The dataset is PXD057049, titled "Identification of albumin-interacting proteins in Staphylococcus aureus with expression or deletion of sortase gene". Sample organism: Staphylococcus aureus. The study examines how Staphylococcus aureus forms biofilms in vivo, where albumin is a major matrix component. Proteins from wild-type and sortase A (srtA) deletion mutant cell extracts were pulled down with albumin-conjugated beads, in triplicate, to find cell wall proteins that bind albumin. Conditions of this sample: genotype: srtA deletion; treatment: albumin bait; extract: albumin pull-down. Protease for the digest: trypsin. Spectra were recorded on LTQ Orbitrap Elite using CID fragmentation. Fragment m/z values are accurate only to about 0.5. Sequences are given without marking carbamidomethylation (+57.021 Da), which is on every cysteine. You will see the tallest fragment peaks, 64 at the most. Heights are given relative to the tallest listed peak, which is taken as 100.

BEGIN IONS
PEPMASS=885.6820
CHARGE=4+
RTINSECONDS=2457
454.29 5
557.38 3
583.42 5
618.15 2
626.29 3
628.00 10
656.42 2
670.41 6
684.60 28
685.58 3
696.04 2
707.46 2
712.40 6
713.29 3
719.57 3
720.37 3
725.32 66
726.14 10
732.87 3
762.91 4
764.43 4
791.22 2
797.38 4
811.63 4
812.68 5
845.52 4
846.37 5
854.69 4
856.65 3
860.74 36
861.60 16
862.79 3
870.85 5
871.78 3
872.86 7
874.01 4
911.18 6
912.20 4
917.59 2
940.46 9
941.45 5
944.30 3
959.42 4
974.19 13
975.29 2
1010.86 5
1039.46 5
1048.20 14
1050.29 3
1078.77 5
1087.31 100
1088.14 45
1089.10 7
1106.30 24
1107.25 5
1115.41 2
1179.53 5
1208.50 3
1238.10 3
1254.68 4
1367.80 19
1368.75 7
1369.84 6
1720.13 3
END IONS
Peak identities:
- y7^2+, 454.29
- b11^2+, 628.00
- y11^2+, 656.42
- b12^2+, 684.60
- b6, 712.40
- b6 13C, 713.29
- y19^3+, 725.32
- y6, 764.43
- b7, 811.63
- b15^2+, 854.69
- y15^2+, 860.74
- b16^2+, 911.18
- b8, 940.46
- b8 13C, 941.45
- y17^2+, 974.19
- y19^2+, 1087.31
- b20-H2O^2+ or y29^3+, 1106.30
- b20^2+, 1115.41
- b11, 1254.68
- b12, 1367.80
- b12 13C, 1368.75
Shortlist:
#1 SHCIAE[Methyl]VEKDAIPENLPPLTADFAE[Methyl]DKDVCK (confidence 0.40)
#2 SHCIAEVE[Methyl]KDAIPENLPPLTADFAE[Methyl]DKDVCK (confidence 0.10)
#3 SHCIAE[Methyl]VEKDAIPENLPPLTAD[Methyl]FAEDKDVCK (confidence 0.05)
#4 SHCIAE[Methyl]VEKDAIPENLPPLTADFAED[Methyl]KDVCK (confidence 0.05)
Same sequence; the site is what is uncertain.
Observed mass: 3538.699 Da